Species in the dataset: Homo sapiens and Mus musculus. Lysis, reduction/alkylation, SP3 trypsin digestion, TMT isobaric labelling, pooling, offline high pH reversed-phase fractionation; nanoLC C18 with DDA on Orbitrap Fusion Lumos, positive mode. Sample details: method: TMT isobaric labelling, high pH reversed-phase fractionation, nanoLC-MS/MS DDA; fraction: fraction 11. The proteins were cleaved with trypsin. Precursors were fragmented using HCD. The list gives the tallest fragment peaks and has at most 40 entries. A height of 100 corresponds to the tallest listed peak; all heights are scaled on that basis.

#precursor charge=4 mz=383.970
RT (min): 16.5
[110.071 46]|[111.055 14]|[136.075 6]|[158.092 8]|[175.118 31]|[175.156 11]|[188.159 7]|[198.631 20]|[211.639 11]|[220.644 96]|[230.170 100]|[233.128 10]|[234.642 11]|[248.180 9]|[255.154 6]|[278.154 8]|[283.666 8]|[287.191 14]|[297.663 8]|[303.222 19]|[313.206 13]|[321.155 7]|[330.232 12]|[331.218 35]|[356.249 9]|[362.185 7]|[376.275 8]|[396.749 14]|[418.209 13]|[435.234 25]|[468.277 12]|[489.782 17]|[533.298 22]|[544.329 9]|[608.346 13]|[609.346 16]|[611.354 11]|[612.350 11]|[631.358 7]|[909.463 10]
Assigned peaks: 175.118 = y1 +R, 435.234 = y3 +PY, 396.749 = y4++ +K[TMT6plex], 489.782 = y6++ +GE, 533.298 = y7++ +S, 331.218 = b1 +[TMT6plex]-T, 468.277 = b2 +H, 234.642 = b2++, 278.154 = b3++ +S, 158.092 = y1-NH3, 321.155 = y2-NH3, 418.209 = y3-NH3, 297.663 = b4-H2O++, 362.185 = b5-H2O++, 303.222 = a1, 544.329 = int(GEK[TMT6plex]), 631.358 = int(SGEK[TMT6plex]), 110.071 = imm. H, 136.075 = imm. Y, 230.170 = cleaved tag
Top hit: [TMT6plex]-THSGEK[TMT6plex]PYR, 0.99
Elemental formula: C62[13C]8H111N17[15N]2O19; Calculated monoisotopic mass: 1531.8513 Da; Explained intensity: 57%; Cleavages seen: 6 of 8; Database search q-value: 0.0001; Precursor neutral mass: 1531.851 Da; Residues the ladder does not order: G4-E5, P7-Y8